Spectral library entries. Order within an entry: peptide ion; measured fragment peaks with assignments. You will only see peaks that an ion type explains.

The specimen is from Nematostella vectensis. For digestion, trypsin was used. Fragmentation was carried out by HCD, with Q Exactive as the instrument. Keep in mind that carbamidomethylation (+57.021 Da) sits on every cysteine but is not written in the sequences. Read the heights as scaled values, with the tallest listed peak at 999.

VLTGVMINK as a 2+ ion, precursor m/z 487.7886
```
1) 72.081 / 317 imm. V
2) 86.097 / 999 imm. L/I
3) 129.102 / 74 y1-H2O
4) 147.113 / 42 y1
5) 185.165 / 438 a2
6) 213.160 / 153 b2
7) 258.145 / 58 TGV internal
8) 261.155 / 89 y2
9) 374.239 / 43 y3
10) 389.183 / 30 TGVM internal
11) 429.249 / 59 y8-H2O++
12) 478.780 / 34 parent-H2O++
13) 505.280 / 33 y4
14) 762.415 / 161 y7
```
Confidence: 0.99

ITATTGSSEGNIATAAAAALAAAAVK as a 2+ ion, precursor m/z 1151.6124
```
1) 268.166 / 114 b3-H2O
2) 317.218 / 137 y3
3) 388.258 / 134 y4
4) 470.263 / 120 b5-H2O
5) 530.330 / 212 y6
6) 643.413 / 214 y7
7) 714.453 / 197 y8
8) 785.488 / 245 y9
9) 830.394 / 115 b9-H2O
10) 856.527 / 302 y10
11) 927.563 / 270 y11
12) 998.601 / 365 y12
13) 1001.450 / 95 b11-H2O
14) 1099.648 / 511 y13
15) 1132.547 / 189 b12
16) 1143.101 / 89 parent-NH3++
17) 1170.685 / 999 y14
18) 1283.773 / 275 y15
19) 1454.840 / 416 y17
20) 1583.883 / 203 y18
21) 1670.906 / 227 y19
22) 1757.940 / 148 y20
23) 1814.963 / 217 y21
```
Confidence: 0.99

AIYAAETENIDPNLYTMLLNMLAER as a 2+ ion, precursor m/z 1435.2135
```
1) 348.188 / 62 b3
2) 375.198 / 117 y3
3) 419.229 / 85 b4
4) 435.185 / 65 YAAE internal
5) 488.287 / 73 y4
6) 490.270 / 84 b5
7) 591.318 / 81 a6
8) 619.319 / 99 b6
9) 702.344 / 66 b7-H2O
10) 720.347 / 97 b7
11) 733.364 / 96 y6
12) 846.456 / 116 y7
13) 963.438 / 77 b9
14) 1076.529 / 241 b10
15) 1090.572 / 63 y9
16) 1191.643 / 66 y10
17) 1354.692 / 214 y11
18) 1678.871 / 999 y14
19) 1793.866 / 612 y15
20) 1906.973 / 80 y16
```
Confidence: 0.99

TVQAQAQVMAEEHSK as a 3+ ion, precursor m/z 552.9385
```
1) 129.102 / 90 y1-H2O
2) 172.108 / 65 QA-CO internal
3) 173.129 / 999 a2
4) 200.103 / 204 QA internal
5) 201.123 / 206 b2
6) 228.134 / 36 VQ internal
7) 234.146 / 55 y2
8) 328.161 / 99 QAQ internal
9) 329.183 / 60 b3
10) 371.205 / 89 y3
11) 399.197 / 54 QAQA internal
12) 482.234 / 38 y4-H2O
13) 500.247 / 70 y4
14) 521.239 / 41 y9-NH3++
15) 528.278 / 40 b5
16) 565.271 / 38 y10++
17) 581.303 / 32 b6-H2O
18) 611.282 / 41 y5-H2O
19) 620.788 / 36 y11-NH3++
20) 629.290 / 108 y5
21) 700.326 / 233 y6
22) 719.841 / 128 y13-H2O++
23) 831.366 / 339 y7
24) 930.433 / 190 y8
25) 1041.468 / 53 y9-NH3
26) 1058.496 / 54 y9
27) 1129.527 / 100 y10
```
Confidence: 0.99